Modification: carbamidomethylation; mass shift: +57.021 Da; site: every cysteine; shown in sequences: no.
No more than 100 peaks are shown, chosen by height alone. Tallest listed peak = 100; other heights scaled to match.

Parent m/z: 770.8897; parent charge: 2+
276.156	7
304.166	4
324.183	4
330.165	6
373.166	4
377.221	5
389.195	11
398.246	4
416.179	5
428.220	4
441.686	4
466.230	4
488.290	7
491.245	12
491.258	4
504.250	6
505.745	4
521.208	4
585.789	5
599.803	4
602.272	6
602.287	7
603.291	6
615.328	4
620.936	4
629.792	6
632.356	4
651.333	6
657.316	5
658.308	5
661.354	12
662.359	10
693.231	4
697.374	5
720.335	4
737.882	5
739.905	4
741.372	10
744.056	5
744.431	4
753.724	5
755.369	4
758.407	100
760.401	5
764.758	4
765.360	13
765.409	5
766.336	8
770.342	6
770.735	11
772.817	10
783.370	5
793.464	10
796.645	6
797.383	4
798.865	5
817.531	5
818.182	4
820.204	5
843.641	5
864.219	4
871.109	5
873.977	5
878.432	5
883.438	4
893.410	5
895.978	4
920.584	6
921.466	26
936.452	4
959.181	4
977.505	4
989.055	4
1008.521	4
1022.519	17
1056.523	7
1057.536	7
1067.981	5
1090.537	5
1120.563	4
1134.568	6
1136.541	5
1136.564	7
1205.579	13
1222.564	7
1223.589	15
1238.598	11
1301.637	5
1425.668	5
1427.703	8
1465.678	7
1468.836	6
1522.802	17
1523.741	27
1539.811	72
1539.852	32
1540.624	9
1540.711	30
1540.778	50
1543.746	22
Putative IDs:
#1 FGLSNTYPGLTNEK (prob. 99%)
Chemical formula: C69H105N17O23; Bonds covered: 8 of 13; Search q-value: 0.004; Measured neutral mass: 1539.765 Da; Specificity: one end was not made by the enzyme; Residues the ladder does not order: F1-L3, G9-L10, T11-N12, E13-K14
What each peak is: 758.407 y7, 1540.778 precursor, 921.466 y8, 1022.519 y9, 1223.589 y11, 1205.579 y11-H2O, 765.360 b7-H2O, 491.245 y4, 661.354 y6, 662.359 y6 M+1, 766.336 b7-NH3, 1136.564 y10, 276.156 y2, 783.370 b7

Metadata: Sample organism: Chryseobacterium nematophagum. Recorded for this sample: material: culture supernatant (secreted proteins); time: overnight culture; extract: TCA precipitation. Proteins were proteolysed with trypsin. The peptides were measured on timsTOF HT.